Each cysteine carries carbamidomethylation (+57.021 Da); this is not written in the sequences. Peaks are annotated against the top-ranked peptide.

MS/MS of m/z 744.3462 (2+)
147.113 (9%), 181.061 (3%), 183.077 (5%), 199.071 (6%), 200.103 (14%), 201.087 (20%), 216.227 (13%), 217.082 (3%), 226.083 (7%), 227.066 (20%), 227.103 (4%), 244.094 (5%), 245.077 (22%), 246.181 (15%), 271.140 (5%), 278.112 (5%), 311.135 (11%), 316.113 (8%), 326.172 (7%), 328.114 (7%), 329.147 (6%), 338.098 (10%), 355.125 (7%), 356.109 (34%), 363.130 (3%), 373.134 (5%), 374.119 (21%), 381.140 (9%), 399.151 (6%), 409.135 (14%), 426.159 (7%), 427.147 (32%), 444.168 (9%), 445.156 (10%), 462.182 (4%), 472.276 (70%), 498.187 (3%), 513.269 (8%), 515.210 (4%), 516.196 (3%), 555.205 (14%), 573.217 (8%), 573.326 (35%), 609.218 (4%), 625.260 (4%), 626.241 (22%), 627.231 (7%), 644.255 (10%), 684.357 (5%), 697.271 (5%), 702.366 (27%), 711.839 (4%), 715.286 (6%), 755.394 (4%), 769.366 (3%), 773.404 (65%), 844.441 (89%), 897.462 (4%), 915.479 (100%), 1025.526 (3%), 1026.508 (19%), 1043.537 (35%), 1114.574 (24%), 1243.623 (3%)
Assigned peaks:
m/z 915.479: y9
m/z 844.441: y8
m/z 472.276: y4
m/z 773.404: y7
m/z 573.326: y5
m/z 1043.537: y10
m/z 356.109: b3-H2O
m/z 427.147: b4-H2O
m/z 702.366: y6
m/z 1114.574: y11
m/z 245.077: b2
m/z 626.241: b6-H2O
m/z 374.119: b3
m/z 201.087: internal EA
m/z 227.066: b2-H2O
m/z 1026.508: y10-NH3
m/z 246.181: y2
m/z 555.205: b5-H2O
m/z 200.103: internal AQ
m/z 311.135: internal EAQ-H2O
m/z 445.156: b4
m/z 644.255: b6
m/z 147.113: y1
m/z 573.217: b5
m/z 316.113: internal N[Deamidated]EA
m/z 513.269: y10-H2O++
m/z 326.172: internal PEV
m/z 627.231: b6-NH3
m/z 329.147: internal EAQ
m/z 715.286: b7
m/z 271.140: internal AQA
m/z 684.357: y6-H2O
m/z 183.077: internal EA-H2O
m/z 897.462: y9-H2O
m/z 755.394: y7-H2O
m/z 227.103: internal PE
m/z 217.082: a2
m/z 1243.623: y12
m/z 1025.526: y10-H2O
Sequence: EN[Deamidated]EAQAAAETPEVK [secure, 98%]
PTMs: deamidation on N2
Molecular formula: C61H98N16O27
Calculated monoisotopic mass: 1486.6787 Da
Protein: Brain acid soluble protein 1 (BASP1, P80724)
Observed mass: 1486.678 Da

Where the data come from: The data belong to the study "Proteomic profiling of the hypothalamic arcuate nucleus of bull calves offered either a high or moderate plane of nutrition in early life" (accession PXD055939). The sample was obtained from Bos taurus. Recorded for this sample: material: hypothalamic arcuate nucleus. Protease used: trypsin. The peptide ions were fragmented by HCD; the mass spectrometer was Q Exactive HF.